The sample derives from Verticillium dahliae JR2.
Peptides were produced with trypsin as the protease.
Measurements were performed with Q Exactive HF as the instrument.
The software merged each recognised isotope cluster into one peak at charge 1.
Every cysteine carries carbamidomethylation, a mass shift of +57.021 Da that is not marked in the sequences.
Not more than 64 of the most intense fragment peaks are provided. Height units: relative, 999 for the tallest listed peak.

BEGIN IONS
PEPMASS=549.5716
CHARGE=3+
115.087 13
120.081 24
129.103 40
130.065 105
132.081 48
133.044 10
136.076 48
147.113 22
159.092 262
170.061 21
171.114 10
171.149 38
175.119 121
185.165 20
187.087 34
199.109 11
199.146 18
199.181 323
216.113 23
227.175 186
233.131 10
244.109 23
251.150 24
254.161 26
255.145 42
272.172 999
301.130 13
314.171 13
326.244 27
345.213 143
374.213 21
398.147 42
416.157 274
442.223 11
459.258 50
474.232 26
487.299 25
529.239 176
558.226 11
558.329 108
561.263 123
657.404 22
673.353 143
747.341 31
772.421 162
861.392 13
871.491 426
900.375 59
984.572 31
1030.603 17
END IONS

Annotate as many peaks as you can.
175.119 = y1 +R | 272.172 = y2 +P | 474.232 = y4 +SD | 561.263 = y5 +S | 747.341 = y6 +W | 861.392 = y8 +GG | 416.157 = b3 +DYH | 529.239 = b4 +L | 900.375 = b8 | 254.161 = y2-H2O | 255.145 = y2-NH3 | 398.147 = b3-H2O | 216.113 = internal GW-CO | 244.109 = internal GW | 251.150 = internal HL | 301.130 = internal YH | 133.044 = Imm-C(cam) | 136.076 = Imm-Y | 159.092 = Imm-W

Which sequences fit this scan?
DYHLPCGGWSSDPR, confident, 99%

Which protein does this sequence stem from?
Pisatin demethylase (VDGE_03630, A0A444RSC3), residues 787 to 800 (not unique: other genes encoding it, 1).

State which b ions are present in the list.
b3, b4 and b8.

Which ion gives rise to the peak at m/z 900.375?
Identity of m/z 900.375: b8 - the first 8 residues (DYHLPCGG), charge 1+.